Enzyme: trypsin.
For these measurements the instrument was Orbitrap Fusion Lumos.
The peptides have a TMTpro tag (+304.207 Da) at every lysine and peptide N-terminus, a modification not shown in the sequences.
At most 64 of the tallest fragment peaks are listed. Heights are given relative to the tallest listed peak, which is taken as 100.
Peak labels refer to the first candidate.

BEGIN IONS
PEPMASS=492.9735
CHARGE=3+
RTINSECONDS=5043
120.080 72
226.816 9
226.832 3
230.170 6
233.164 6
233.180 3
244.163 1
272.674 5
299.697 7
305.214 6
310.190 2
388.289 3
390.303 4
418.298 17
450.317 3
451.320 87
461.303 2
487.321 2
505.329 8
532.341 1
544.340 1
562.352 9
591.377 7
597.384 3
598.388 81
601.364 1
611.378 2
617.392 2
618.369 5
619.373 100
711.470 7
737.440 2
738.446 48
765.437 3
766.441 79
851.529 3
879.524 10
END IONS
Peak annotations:
451.320  y1 +K
598.388  y2 +F
299.697  y2^2
711.470  y3 +L
418.298  b1 +L
505.329  b2 +S
562.352  b3 +G
619.373  b4 +G
766.441  b5 +F
879.524  b6 +L
487.321  b2-H2O
544.340  b3-H2O
601.364  b4-H2O
390.303  a1
591.377  a4
738.446  a5
851.529  a6
120.080  immonium F
305.214  intact tag
Proposed sequence: LSGGFLFK, very high
Formula: C59[13C]14H115N11[15N]4O16 | Theoretical neutral mass: 1475.8997 Da | Intensity explained: 90% | Cleavages seen: 7 of 7 | Stretches of unproven order: none